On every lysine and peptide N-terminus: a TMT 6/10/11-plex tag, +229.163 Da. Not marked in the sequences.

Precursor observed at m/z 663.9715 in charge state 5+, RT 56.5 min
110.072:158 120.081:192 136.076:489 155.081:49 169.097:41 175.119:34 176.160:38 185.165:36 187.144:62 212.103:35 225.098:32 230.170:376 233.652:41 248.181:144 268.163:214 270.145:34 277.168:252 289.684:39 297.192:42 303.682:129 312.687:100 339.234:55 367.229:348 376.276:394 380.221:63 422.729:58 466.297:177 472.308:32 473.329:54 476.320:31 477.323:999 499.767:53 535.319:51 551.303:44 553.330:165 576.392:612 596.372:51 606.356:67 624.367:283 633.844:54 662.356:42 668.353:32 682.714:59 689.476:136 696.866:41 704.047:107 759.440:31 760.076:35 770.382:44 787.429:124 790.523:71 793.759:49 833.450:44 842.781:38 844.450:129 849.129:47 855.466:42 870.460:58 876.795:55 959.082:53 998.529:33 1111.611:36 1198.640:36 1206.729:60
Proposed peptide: HVSAYGPGLSHGM(+15.99)VNKPATFTIVTK
Reliability: confident
Formula: C142[13C]12H246N35[15N]3O40S
Intensity explained: 86%
From protein: Filamin C (FLNC, A0A3Q2HZB0)
Neutral mass: 3314.821 Da
Order not shown by the fragments: P7-G8, V14-K16, P17-A18
Labelled peaks:
- 110.07: imm H
- 120.08: imm F
- 136.08: imm Y
- 155.08: int GP
- 169.10: int PA
- 212.10: int GPG
- 225.10: int SH
- 230.17: cleaved tag
- 233.65: b2²⁺
- 268.16: b3-H2O²⁺
- 270.15: int PAT
- 277.17: b3²⁺
- 303.68: b4-H2O²⁺
- 312.69: b4²⁺
- 339.23: a1
- 367.23: b1
- 376.28: y1
- 422.73: b6²⁺
- 466.30: b2
- 472.31: int NK
- 477.32: y2
- 499.77: b8²⁺
- 535.32: b3-H2O
- 553.33: b3
- 576.39: y3
- 596.37: a4
- 606.36: b4-H2O
- 624.37: b4
- 668.35: b11²⁺
- 689.48: y4
- 696.87: b12²⁺
- 704.05: b16³⁺
- 759.44: a5
- 760.08: b18³⁺
- 770.38: b13²⁺
- 787.43: b5
- 790.52: y5
- 793.76: b19³⁺
- 842.78: b20³⁺
- 844.45: b6
- 998.53: b8
- 1111.61: b9
- 1198.64: b10
- 1206.73: y9

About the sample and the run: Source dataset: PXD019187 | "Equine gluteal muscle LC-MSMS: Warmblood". The sample was sourced from Equus caballus. Conditions of this sample: strain: Warmblood; material: gluteus medius muscle; mixed groups: myofibrillar myopathy and control horses in one TMT10 set; extract: RIPA buffer protein extract, tryptic peptides. The proteins were cleaved with trypsin. Instrument: Q Exactive HF.